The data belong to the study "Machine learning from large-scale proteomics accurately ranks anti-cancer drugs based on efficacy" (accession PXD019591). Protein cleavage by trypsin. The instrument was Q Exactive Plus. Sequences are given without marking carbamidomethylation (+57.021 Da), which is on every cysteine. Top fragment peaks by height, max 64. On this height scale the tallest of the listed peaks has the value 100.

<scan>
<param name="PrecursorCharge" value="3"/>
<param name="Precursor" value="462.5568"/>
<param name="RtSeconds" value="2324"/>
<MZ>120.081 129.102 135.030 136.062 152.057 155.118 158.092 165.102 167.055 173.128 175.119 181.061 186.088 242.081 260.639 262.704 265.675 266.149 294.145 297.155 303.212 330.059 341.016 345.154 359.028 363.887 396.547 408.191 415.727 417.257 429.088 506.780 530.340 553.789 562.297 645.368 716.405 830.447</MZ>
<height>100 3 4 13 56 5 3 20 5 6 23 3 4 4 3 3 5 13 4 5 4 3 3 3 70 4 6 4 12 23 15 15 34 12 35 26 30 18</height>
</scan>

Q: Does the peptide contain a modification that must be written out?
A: Yes, report phosphorylation on S3.

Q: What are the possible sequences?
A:
1. FQS[Phospho]LNADINKR	almost certain

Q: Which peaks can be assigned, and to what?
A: imm. F 120.08; y4 530.34; y6 716.41; y5 645.37; y1 175.12; y3 417.26; y7 830.45; y9-98^2 506.78; y7^2 415.73; y4^2 265.68; internal NA 186.09; y2 303.21; b3-98 345.15; y1-17 158.09